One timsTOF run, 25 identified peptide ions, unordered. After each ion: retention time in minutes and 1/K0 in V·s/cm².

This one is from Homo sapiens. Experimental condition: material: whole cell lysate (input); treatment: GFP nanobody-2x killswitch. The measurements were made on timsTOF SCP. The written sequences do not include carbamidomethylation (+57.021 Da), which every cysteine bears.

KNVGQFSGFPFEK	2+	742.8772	36.5	1.033
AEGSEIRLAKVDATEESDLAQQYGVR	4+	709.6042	36.3	0.987
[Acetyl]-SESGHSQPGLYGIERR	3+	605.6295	23.6	0.900
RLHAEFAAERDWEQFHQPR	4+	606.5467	29.3	0.860
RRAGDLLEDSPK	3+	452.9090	16.9	0.782
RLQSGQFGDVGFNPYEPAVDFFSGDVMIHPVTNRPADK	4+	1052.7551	54.5	1.154
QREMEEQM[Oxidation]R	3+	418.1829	11.8	0.722
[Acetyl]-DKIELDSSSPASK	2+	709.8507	27.5	0.972
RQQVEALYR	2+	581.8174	17.0	0.923
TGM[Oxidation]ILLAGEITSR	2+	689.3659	37.5	0.979
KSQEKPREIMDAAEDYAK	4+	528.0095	24.7	0.835
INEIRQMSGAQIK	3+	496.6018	22.6	0.765
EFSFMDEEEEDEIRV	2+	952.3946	46.8	1.120
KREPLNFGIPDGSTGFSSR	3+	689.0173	35.4	0.900
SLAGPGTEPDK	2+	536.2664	14.8	0.832
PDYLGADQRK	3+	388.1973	14.9	0.706
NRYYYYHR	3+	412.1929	13.4	0.700
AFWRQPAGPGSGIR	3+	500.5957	28.1	0.766
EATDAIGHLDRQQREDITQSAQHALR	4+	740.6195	28.6	0.963
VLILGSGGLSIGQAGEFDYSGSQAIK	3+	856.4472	51.8	1.159
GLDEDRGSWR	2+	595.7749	17.1	0.900
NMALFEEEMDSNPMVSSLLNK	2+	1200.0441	59.7	1.305
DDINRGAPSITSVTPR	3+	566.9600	27.6	0.884
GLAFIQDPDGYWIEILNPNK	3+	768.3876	61.9	0.993
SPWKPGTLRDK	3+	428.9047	16.8	0.712